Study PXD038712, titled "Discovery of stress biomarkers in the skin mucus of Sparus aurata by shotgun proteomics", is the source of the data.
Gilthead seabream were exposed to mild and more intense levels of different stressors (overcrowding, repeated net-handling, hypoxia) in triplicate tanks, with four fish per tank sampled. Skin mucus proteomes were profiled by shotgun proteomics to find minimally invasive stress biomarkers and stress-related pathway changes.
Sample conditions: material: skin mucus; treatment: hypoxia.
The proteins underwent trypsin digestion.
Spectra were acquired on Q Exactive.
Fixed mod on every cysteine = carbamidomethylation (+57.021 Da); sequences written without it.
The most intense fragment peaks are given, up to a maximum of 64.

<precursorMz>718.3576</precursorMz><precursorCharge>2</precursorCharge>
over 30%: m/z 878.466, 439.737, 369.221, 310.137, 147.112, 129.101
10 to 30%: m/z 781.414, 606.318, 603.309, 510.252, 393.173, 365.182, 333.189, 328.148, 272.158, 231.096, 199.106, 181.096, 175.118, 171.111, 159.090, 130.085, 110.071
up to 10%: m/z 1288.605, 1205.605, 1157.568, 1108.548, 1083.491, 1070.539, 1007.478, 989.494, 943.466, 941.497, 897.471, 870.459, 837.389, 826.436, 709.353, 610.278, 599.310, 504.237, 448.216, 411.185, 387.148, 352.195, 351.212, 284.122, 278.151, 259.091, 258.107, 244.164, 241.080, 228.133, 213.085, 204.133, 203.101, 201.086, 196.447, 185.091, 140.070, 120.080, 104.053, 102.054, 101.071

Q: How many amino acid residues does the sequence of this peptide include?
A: Peptide length = 13 residues.

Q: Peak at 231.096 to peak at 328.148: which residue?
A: It works out to 97.052, which fits proline (P) (residue mass 97.053).

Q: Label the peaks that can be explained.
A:
a1+	102.05
int TP-CO	171.11
y1+	175.12
int TP-H2O	181.10
int TP	199.11
a2+	203.10
b2-H2O+	213.09
b2+	231.10
b3-H2O+	310.14
b3+	328.15
y3-H2O+	351.21
y3-NH3+	352.20
y3+	369.22
b4-H2O+	411.19
y8++	439.74
int PPLSD	510.25
y11++	603.31
y7+	781.41
y8+	878.47
y9-H2O+	989.49
y10+	1108.55
y11+	1205.61

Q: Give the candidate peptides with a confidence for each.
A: ETPTEPPLSDPPR (prob. 99%)

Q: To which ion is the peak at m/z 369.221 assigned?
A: m/z 369.221 is assigned as y3+, that is, the last 3 residues (PPR), charge 1+.

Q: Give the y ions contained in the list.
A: y1, y3, y7, y8, y10 and y11.

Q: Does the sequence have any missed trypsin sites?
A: Zero.